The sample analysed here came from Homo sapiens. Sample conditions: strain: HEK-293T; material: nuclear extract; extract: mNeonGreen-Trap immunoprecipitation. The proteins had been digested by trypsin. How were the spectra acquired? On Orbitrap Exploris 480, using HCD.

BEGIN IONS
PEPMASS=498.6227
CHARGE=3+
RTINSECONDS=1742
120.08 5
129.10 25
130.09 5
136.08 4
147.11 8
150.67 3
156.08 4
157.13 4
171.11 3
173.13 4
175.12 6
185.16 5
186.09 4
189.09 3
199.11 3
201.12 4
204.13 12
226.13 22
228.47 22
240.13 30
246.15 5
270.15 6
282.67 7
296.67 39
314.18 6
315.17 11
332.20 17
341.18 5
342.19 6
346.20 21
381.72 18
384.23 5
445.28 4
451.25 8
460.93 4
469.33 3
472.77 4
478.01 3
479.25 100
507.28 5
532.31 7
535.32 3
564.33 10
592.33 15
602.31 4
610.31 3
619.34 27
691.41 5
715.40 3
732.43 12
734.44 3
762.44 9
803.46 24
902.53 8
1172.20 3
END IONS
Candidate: RQGHIVAISSIQGK - 99%
PTMs: none
Formula: C64H112N22O19
Calculated monoisotopic mass: 1492.8474 Da
Precursor mass error: -0.8 ppm
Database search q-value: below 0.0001
Taxon: Homo sapiens
Observed mass: 1492.846 Da
Residues whose order the peaks leave open: R1-G3
Ion assignments:
  147.11 y1
  204.13 y2
  332.20 y3
  445.28 y4
  532.31 y5
  619.34 y6
  732.43 y7
  803.46 y8
  902.53 y9
  342.19 b3
  479.25 b4
  240.13 b4(2+)
  592.33 b5
  296.67 b5(2+)
  691.41 b6
  346.20 b6(2+)
  762.44 b7
  381.72 b7(2+)
  129.10 y1-H2O
  130.09 y1-NH3
  314.18 y3-H2O
  315.17 y3-NH3
  602.31 y6-NH3
  715.40 y7-NH3
  472.77 b9-H2O(2+)
  451.25 a4
  564.33 a5
  734.44 a7
  171.11 int VA
  173.13 int IS-CO
  186.09 int QG
  201.12 int IS